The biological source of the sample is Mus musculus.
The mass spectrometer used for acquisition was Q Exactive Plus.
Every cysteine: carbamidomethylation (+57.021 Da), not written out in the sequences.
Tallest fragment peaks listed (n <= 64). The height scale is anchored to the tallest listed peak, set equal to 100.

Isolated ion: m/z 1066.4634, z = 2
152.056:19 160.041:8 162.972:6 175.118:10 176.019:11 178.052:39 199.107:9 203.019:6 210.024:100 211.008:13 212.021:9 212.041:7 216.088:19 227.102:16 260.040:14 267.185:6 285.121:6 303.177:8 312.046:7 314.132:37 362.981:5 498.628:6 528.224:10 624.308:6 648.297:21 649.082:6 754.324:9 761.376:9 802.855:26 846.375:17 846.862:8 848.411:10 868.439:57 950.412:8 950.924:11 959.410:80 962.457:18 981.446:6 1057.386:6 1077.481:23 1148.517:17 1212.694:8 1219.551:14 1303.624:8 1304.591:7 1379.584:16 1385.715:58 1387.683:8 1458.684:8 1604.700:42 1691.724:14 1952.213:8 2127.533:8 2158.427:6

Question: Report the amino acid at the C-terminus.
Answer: R, that is, arginine.

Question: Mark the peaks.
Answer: 175.12 (y1 +R) | 303.18 (y2 +Q) | 648.30 (y5 +SEE) | 761.38 (y6 +L) | 848.41 (y7 +S) | 962.46 (y8 +N) | 1077.48 (y9 +D) | 1148.52 (y10 +A) | 1219.55 (y11 +A) | 1379.58 (y12 +C) | 754.32 (y13++ +Q) | 1604.70 (y14 +P) | 802.86 (y14++) | 1691.72 (y15 +S) | 846.38 (y15++) | 959.41 (y17++ +PE) | 528.22 (b5) | 950.41 (y17-H2O++) | 314.13 (PES internal) | 950.92 (y17-H2O++ isotope)

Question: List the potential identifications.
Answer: DVPESPQCAADNSLSEEQR, 0.99

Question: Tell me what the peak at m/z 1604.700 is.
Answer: The m/z 1604.700 peak is y14, meaning the last 14 residues (PQCAADNSLSEEQR), charge 1+.

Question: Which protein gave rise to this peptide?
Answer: Probable splicing factor YJU2B (Yju2b, Q9D516), residues 302 to 320.

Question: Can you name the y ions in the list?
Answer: y1, y2, y5, y6, y7, y8, y9, y10, y11, y12, y13, y14, y15 and y17.

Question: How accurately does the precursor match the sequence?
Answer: The m/z should be 1066.4635 in theory, so the error is -0.1 ppm.